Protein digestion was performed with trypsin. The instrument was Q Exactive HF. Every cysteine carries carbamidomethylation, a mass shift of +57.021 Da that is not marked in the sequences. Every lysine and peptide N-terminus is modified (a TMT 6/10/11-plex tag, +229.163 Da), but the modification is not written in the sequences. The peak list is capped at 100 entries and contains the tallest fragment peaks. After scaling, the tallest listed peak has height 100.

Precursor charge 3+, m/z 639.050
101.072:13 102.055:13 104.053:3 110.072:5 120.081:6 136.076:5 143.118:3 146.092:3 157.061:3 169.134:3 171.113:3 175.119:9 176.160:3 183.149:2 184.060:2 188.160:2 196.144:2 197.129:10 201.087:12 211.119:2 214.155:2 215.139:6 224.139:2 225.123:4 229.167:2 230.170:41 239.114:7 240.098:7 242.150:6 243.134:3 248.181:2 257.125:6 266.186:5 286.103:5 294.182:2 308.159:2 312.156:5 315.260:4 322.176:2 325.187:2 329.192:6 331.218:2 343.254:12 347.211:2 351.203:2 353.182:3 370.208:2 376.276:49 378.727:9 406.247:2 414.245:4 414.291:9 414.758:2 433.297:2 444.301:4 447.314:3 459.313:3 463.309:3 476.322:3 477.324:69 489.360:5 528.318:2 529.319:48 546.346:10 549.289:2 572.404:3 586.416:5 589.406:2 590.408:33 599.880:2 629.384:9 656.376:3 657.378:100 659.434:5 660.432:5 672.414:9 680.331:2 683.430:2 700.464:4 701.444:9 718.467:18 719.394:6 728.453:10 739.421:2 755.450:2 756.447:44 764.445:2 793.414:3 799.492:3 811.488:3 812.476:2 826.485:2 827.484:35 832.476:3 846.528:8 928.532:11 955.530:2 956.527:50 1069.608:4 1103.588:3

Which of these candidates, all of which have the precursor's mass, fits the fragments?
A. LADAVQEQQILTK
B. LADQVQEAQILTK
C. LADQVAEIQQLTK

(C)
Matches (b and y ions) = 8 for A, 8 for B and 13 for C.

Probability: 0.99
Fragment assignments:
mz,ion
376.276,y1
477.324,y2
590.408,y3
718.467,y4
846.528,y5
343.254,b1
414.291,b2
529.319,b3
657.378,b4
756.447,b5
827.484,b6
956.527,b7
1069.608,b8
459.313,y2-H2O
572.404,y3-H2O
701.444,y4-NH3
414.758,y5-H2O^2
739.421,b5-NH3
315.260,a1
629.384,a4
728.453,a5
799.492,a6
928.532,a7
143.118,VA-CO internal
171.113,VA internal
197.129,LT-H2O internal
201.087,AE internal
214.155,IQ-CO internal
215.139,LT internal
225.123,EI-H2O internal
242.150,IQ internal
243.134,EI internal
257.125,QQ internal
370.208,IQQ internal
101.072,Q immonium
102.055,E immonium
230.170,intact tag